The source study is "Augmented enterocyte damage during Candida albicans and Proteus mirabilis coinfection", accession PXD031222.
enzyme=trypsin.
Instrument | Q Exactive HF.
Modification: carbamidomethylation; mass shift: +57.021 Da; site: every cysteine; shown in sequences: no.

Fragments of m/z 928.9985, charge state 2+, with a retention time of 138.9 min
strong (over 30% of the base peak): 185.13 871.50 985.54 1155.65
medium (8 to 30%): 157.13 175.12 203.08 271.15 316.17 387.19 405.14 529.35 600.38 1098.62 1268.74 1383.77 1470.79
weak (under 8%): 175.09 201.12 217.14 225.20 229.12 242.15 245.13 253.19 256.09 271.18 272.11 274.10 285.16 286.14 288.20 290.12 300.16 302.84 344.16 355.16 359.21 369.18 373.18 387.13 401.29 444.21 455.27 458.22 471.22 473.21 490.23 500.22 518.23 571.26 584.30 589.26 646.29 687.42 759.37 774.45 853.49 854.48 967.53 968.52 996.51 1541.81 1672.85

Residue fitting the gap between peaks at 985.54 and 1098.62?
The two peaks differ by 113.08; this matches leucine or isoleucine (L/I), residue mass 113.08.

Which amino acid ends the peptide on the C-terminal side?
Arginine, i.e. R.

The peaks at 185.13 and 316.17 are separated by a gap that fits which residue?
Measured gap 131.04 versus residue mass 131.04: a match to methionine (M).

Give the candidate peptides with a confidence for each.
AIMASDLGLNPSSAGAIIR
Est. probability: 0.99
Alternative assignments: none

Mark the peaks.
y1 (175.12), y2 (288.20), y3 (401.29), y5 (529.35), y6 (600.38), y7 (687.42), y8 (774.45), y9 (871.50), y10 (985.54), y11 (1098.62), y12 (1155.65), y13 (1268.74), y14 (1383.77), y15 (1470.79), y16 (1541.81), y17 (1672.85), b2 (185.13), b3 (316.17), b6 (589.26), b8 (759.37), y2-NH3 (271.18), y9-H2O (853.49), y9-NH3 (854.48), y10-H2O (967.53), y10-NH3 (968.52), b6-H2O (571.26), a2 (157.13), internal MA-CO (175.09), internal DL-CO (201.12), internal MA (203.08), internal IM-CO (217.14), internal DL (229.12), internal GAI (242.15), internal IM (245.13), internal ASD-H2O (256.09), internal MAS-H2O (272.11), internal ASD (274.10), internal GLN (285.16), internal DLG (286.14), internal MAS (290.12), internal MASD (405.14), internal PSSAGA (471.22)

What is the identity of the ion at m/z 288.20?
mz=288.20; ion=y2; description=the last 2 residues (IR), charge 1+

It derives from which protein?
Ribosome-recycling factor (frr, B4F2D0, Proteus mirabilis), residues 81 to 99.

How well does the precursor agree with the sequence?
The calculated value is m/z 928.9986, and the resulting error is -0.1 ppm.

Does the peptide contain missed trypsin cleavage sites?
None present.